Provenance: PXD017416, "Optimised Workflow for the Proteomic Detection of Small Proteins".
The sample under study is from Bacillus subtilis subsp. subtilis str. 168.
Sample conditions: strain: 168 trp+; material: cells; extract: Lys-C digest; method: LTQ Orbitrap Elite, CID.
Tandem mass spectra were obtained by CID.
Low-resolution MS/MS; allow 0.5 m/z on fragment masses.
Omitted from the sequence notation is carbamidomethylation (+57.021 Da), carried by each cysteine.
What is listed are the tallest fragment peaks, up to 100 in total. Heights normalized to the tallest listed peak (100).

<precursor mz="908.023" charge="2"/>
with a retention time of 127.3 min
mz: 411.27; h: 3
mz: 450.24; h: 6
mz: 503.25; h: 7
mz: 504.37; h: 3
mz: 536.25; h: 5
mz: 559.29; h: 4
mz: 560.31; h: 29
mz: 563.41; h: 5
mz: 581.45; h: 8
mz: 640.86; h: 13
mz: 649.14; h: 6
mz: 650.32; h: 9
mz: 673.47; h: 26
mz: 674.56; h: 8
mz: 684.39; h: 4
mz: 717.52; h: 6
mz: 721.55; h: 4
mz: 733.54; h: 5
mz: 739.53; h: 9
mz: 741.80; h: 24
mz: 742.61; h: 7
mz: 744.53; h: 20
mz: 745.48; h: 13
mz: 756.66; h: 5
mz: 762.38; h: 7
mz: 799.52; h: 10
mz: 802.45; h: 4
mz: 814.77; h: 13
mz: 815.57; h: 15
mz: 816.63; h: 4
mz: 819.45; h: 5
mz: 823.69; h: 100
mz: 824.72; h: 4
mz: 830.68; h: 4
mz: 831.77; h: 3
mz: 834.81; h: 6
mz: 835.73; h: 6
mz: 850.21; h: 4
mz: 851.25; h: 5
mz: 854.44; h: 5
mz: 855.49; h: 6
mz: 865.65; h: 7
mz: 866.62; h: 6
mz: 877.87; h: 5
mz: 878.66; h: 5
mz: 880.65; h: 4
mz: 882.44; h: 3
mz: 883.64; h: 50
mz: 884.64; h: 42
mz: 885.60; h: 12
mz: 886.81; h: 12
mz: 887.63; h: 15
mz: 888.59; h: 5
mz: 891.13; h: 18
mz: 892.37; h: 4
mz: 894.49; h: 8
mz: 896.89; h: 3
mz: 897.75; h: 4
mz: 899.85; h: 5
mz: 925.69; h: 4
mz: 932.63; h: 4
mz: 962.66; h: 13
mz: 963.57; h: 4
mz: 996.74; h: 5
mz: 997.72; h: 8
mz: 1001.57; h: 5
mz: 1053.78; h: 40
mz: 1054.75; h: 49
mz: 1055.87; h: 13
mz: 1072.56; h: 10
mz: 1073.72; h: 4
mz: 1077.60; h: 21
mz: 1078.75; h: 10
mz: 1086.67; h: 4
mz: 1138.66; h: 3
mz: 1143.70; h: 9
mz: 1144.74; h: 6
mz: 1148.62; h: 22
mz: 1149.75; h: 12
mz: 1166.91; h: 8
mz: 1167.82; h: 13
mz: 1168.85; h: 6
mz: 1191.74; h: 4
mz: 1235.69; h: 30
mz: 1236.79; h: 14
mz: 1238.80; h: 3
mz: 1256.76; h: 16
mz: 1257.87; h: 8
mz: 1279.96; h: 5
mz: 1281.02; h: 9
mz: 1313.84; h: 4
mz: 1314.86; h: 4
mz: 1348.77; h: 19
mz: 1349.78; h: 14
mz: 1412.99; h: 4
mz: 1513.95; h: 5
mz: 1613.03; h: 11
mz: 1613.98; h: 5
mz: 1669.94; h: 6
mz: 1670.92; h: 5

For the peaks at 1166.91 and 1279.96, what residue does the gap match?
The separation is 113.05, consistent with leucine or isoleucine (L/I) at residue mass 113.08.

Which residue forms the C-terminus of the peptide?
Lysine (K)

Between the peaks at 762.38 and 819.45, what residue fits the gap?
A difference of 57.07 is observed; it matches glycine (G), residue mass 57.02.

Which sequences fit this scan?
FADSDLIGLPIRITVGK
Conf.: 0.99

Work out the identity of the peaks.
883.64 (y8+) | 1053.78 (y10+) | 673.47 (y6+) | 741.80 (y14++) | 744.53 (b7-H2O+) | 640.86 (y12++ or b12-H2O++) | 1166.91 (y11+) | 674.56 (y6+ M+1) | 865.65 (y8-H2O+) | 762.38 (b7+) | 819.45 (b8+) | 1279.96 (y12+) | 536.25 (b5+) | 1001.57 (a10+) | 996.74 (y9+) | 932.63 (b9+)

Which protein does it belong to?
Proline--tRNA ligase (proS, O31755), residues 516 to 532.

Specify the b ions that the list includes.
b5, b7, b8 and b9.

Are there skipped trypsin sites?
1, after R12.